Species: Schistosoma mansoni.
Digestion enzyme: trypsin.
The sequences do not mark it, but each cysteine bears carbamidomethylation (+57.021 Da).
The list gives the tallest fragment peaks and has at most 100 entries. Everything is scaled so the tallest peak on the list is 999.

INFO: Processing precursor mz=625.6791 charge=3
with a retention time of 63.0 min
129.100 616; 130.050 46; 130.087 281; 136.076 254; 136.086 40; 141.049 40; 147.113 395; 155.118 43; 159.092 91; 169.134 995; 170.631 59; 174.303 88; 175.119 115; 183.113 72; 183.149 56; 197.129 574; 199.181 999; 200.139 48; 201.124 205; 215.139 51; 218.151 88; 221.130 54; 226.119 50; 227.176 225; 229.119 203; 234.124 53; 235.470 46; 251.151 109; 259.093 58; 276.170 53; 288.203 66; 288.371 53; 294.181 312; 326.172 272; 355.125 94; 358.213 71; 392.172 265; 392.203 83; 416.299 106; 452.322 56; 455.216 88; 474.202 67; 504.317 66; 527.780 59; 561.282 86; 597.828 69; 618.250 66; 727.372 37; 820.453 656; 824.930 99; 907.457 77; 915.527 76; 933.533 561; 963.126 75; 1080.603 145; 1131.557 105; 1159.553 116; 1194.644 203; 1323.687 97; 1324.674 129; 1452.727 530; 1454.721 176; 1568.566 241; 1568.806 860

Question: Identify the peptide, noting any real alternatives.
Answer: LIPVEENFLCRPIFK (almost certain, 99%)

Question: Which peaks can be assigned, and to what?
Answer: 130.087 (y(1)-NH3+), 147.113 (y(1)+), 199.181 (a(2)+), 227.176 (b(2)+), 276.170 (y(2)-H2O+), 294.181 (y(2)+), 326.172 (internal PVE), 358.213 (internal PIF), 455.216 (internal PVEE), 504.317 (y(4)+), 597.828 (y(9)++), 820.453 (y(6)+), 824.930 (y(13)++), 933.533 (y(7)+), 1080.603 (y(8)+), 1194.644 (y(9)+), 1323.687 (y(10)+), 1452.727 (y(11)+)

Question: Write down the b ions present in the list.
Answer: b2.

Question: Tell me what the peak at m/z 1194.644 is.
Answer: That peak, m/z 1194.644, is y(9)+: the last 9 residues (NFLCRPIFK), charge 1+.

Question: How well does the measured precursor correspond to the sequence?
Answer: Computed m/z 625.6781, giving +1.6 ppm error.